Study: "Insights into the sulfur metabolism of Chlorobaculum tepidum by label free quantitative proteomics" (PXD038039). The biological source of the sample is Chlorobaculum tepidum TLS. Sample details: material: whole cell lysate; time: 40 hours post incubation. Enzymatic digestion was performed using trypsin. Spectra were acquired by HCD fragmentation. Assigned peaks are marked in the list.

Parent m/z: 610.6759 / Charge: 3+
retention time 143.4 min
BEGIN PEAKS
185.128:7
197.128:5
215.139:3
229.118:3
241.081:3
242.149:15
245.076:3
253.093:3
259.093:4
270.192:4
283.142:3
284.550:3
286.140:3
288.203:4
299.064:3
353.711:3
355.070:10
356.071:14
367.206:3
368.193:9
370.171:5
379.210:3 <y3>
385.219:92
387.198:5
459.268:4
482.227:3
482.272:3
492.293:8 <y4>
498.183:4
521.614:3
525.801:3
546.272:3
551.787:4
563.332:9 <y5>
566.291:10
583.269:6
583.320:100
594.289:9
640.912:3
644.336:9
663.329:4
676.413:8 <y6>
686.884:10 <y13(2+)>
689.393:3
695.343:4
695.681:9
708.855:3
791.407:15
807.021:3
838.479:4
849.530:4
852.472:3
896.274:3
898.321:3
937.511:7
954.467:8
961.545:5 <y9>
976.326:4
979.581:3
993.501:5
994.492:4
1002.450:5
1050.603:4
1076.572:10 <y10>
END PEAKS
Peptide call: KTLDPAKDGLDIALFGR
Chance of being right: 90%
Formula: C82H136N22O25
Calculated monoisotopic mass: 1829.0047 Da
Mass error: +0.6 ppm
Matched intensity: 10%
Backbone bonds with an ion: 7 of 16
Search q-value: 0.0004
From protein: CRISPR-associated protein, CT1975 family (CT1975, Q8KB23)
Species: Chlorobaculum tepidum
Neutral mass: 1829.006 Da
Stretches of unproven order: K1-D4, P5-K7, G9-D11, F15-R17